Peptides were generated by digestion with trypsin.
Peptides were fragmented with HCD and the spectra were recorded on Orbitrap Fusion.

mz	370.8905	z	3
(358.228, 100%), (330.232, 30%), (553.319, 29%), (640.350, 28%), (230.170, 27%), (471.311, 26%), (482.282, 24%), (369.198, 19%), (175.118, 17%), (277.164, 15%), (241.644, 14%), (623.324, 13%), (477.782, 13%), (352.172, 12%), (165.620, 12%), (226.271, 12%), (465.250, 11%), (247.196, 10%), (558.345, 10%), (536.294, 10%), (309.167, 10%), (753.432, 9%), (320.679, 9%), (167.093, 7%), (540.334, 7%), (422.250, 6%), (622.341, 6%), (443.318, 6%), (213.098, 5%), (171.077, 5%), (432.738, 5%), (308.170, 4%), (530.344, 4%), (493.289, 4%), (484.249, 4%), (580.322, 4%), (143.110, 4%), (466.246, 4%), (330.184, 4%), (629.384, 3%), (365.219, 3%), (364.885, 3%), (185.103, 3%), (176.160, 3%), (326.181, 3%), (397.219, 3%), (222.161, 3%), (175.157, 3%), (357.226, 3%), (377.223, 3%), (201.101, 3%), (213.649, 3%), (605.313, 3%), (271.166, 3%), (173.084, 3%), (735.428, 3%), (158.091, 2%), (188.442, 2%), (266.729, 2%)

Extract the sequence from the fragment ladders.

Neutral mass 1109.650 Da (precursor m/z 370.8905, 3+).

y-ion series, C-terminus onward, starting at 19.018 (water plus a proton):
y1 175.118: +156.100 = R
y2 369.198: +194.080 = H(+57.02)
y3 482.282: +113.084 = L/I
y4 553.319: +71.037 = A
y5 640.350: +87.031 = S
y6 753.432: +113.082 = L/I
Step from the last y ion to MH+: 357.22 = Q with the terminal +229.16

The b series goes from the N-terminus, and its starting value is a proton (1.007):
b1 358.228: +357.221 = Q with the terminal +229.16
b2 471.311: +113.083 = L/I
b3 558.345: +87.034 = S
b4 629.384: +71.039 = A
Step from the final b ion to the whole peptide (MH+ - H2O): 463.26 = an open gap

The peptide assignment is [+229.1629]-QLSALH[+57.0215]R, for which the calculated mass is 1109.651 Da. Note that the steps do not separate L from I.

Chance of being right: 90%
Labelled peaks: [(158.091, "y1-NH3"), (175.118, "y1"), (185.103, "y2^2+"), (230.170, "intact tag"), (241.644, "y3^2+"), (277.164, "y4^2+"), (308.170, "int(LH[+57.0215])"), (320.679, "y5^2+"), (330.232, "a1"), (352.172, "y2-NH3"), (358.228, "b1"), (364.885, "prec-H2O^3+"), (365.219, "prec-H2O^3+ iso1"), (369.198, "y2"), (377.223, "y6^2+"), (443.318, "a2"), (471.311, "b2"), (482.282, "y3"), (530.344, "a3"), (536.294, "y4-NH3"), (540.334, "b3-H2O"), (553.319, "y4"), (558.345, "b3"), (622.341, "y5-H2O"), (623.324, "y5-NH3"), (629.384, "b4"), (640.350, "y5"), (735.428, "y6-H2O"), (753.432, "y6")]